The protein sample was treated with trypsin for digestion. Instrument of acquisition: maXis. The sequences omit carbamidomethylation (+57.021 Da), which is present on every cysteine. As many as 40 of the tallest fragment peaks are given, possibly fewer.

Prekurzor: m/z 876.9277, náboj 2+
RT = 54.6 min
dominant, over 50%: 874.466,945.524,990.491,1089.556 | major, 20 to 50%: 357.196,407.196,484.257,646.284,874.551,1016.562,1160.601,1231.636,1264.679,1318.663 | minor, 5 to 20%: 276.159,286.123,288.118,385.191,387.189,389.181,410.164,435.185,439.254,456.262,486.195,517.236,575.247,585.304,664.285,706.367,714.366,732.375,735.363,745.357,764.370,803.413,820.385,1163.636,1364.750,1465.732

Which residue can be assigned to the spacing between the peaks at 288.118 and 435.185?
The gap comes to 147.067. The residue that fits is phenylalanine (F), residue mass 147.068.

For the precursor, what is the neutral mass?
First m/z − 1.00728, then × 2: 1751.841 Da.

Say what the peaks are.
y2 +EK = 276.159 | y3 +M = 407.196 | y7 = 820.385 | y9 +LG = 990.491 | y10 +V = 1089.556 | y11 +A = 1160.601 | y12 +A = 1231.636 | y13 +S = 1318.663 | y14 +F = 1465.732 | b3 +ESA = 288.118 | b4 +F = 435.185 | b7 +SAA = 664.285 | y3-H2O = 389.181 | b6-H2O = 575.247 | b7-H2O = 646.284 | b8-H2O = 745.357

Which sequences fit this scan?
- ESAFSAAVLGDNALMEK | 0.99

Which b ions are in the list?
b3, b4 and b7.

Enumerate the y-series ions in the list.
y2, y3, y7, y9, y10, y11, y12, y13 and y14.

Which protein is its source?
Transducin/WD40 repeat-like superfamily protein (TWD40-2, F4KIH8), residues 1084 to 1100; it is shared, with other genes numbering 6.